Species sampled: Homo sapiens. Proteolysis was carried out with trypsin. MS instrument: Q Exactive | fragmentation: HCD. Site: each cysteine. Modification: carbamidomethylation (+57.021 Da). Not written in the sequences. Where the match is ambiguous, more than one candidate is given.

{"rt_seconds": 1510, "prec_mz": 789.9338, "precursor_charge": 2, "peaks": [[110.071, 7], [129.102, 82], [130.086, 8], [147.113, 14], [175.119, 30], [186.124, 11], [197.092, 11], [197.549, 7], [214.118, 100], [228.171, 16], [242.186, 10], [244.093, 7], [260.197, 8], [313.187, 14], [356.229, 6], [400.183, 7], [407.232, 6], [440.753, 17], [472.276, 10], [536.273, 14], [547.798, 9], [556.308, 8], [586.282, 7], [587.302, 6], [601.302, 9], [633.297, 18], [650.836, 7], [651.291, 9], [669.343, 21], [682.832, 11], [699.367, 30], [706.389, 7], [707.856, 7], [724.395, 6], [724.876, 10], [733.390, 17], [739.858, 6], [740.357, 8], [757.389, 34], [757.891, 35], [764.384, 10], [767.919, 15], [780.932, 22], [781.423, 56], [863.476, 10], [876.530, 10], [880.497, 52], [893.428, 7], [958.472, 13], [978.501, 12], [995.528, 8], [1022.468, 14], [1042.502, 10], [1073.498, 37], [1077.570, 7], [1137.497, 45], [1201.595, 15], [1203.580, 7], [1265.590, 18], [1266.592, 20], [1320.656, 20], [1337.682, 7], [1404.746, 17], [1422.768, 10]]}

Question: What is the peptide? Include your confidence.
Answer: IKNEVDSTLTFRR
Confidence: confident, 99%

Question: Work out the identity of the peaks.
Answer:
781.42: p-NH3^2+
880.50: y7
699.37: b6
175.12: y1
780.93: p-H2O^2+
669.34: y11^2+
1320.66: y11-NH3
440.75: y7^2+
1404.75: b12
733.39: y12^2+
978.50: y8-NH3
242.19: b2
724.88: y12-NH3^2+
863.48: y7-NH3
547.80: y9^2+
995.53: y8
1077.57: y9-NH3
1337.68: y11
356.23: b3

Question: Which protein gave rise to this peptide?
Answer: Succinate dehydrogenase [ubiquinone] iron-sulfur subunit, mitochondrial (SDHB, P21912), residues 79 to 91.

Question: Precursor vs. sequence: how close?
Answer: From the calculated m/z, 789.9336, an error of +0.3 ppm follows.

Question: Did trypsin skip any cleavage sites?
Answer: Missed cleavages: 2; C-terminal to K2 and R12.

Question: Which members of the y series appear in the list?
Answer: y1, y7, y8, y9, y11 and y12.